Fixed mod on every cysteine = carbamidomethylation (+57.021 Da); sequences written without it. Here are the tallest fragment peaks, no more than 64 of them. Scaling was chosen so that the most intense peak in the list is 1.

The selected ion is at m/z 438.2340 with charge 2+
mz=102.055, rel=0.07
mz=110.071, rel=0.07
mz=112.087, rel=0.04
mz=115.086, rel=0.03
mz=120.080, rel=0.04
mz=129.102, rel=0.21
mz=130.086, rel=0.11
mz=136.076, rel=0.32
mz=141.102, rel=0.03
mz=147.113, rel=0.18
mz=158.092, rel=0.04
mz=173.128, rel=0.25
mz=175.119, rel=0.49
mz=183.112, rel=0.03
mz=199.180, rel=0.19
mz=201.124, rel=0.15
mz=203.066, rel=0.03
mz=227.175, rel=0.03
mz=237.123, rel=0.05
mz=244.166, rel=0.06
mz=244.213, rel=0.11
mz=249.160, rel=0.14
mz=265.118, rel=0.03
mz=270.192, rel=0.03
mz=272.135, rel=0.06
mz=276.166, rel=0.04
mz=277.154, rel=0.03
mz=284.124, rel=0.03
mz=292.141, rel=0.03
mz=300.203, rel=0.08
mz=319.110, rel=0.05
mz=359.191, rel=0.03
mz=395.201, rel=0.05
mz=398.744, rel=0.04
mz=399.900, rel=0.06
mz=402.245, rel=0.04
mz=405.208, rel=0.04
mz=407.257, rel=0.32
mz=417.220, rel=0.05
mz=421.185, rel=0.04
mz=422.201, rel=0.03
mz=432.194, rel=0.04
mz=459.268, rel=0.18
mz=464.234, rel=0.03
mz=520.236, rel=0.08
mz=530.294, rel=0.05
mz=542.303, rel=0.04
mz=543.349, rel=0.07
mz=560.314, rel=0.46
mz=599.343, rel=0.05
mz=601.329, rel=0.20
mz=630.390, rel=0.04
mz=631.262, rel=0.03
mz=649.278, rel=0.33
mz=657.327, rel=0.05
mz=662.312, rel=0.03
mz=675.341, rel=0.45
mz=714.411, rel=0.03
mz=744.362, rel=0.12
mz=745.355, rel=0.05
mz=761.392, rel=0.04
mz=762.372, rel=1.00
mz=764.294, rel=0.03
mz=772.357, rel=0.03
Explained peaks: y(1) 175.119, y(3) 402.245, y(4) 459.268, y(5) 560.314, y(6) 675.341, y(7) 762.372, b(2) 201.124, y(1)-17 158.092, y(2)-17 272.135, y(5)-18 542.303, y(6)-18 657.327, y(7)-18 744.362, b(2)-18 183.112, a(2) 173.128, int. SD 203.066, immonium R-17 112.087
Proposed peptide: ISDTGINR (high)
PTMs: none | Formula: C35H62N12O14 | Theoretical neutral mass: 874.4508 Da | Intensity explained: 48% | Bonds covered: 6 of 7 | Protein match: Uncharacterized protein (EHI_023330, C4LUP4) | Neutral mass: 874.453 Da

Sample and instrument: Species: Entamoeba histolytica HM-1:IMSS. Conditions of this sample: strain: HM-1:IMSS; material: trophozoites; genotype: empty vector (pEhEx-HA mock); treatment: DSP crosslinking; medium: BIS medium; extract: anti-HA co-immunoprecipitation eluate. Enzyme used for proteolysis: trypsin. MS/MS acquired on Orbitrap Fusion Lumos.